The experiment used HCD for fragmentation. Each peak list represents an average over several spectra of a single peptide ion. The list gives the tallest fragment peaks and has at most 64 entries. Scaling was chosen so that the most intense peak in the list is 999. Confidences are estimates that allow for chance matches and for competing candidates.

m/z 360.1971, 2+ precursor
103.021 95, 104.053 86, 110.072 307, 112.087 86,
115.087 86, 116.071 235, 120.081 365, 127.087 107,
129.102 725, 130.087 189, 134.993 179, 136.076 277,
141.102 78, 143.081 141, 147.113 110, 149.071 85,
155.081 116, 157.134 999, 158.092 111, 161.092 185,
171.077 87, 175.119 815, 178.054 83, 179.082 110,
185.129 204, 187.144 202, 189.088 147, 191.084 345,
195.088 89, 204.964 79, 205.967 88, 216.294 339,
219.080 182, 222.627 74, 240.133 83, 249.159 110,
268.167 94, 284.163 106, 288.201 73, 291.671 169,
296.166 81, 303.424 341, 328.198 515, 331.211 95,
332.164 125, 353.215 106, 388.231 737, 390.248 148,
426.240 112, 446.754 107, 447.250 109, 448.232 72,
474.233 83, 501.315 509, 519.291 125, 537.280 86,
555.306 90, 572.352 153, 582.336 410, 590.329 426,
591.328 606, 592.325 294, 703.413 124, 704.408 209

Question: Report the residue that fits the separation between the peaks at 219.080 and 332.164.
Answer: The step is 113.084; leucine or isoleucine (L/I) has residue mass 113.084 and matches it.

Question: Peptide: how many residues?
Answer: It contains 7 residues.

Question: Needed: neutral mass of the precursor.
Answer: 718.380 Da, where the mass equals 2 times (m/z − 1.00728).

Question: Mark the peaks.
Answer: y1 +R = 175.119 | y3 +GV = 331.211 | y4 +G = 388.231 | y5 +L = 501.315 | y6 +A = 572.352 | b2 +M(+15.99)A = 219.080 | b3 +L = 332.164 | y1-NH3 = 158.092 | b2-CH4SO = 155.081 | b3-CH4SO = 268.167 | a2 = 191.084 | precursor-CH4SO++ = 328.198 | Imm-M = 104.053 | Imm-R-NH3 = 112.087

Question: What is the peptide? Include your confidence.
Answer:
- M(+15.99)ALGGVR (99%)

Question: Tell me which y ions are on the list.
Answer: y1, y3, y4, y5 and y6.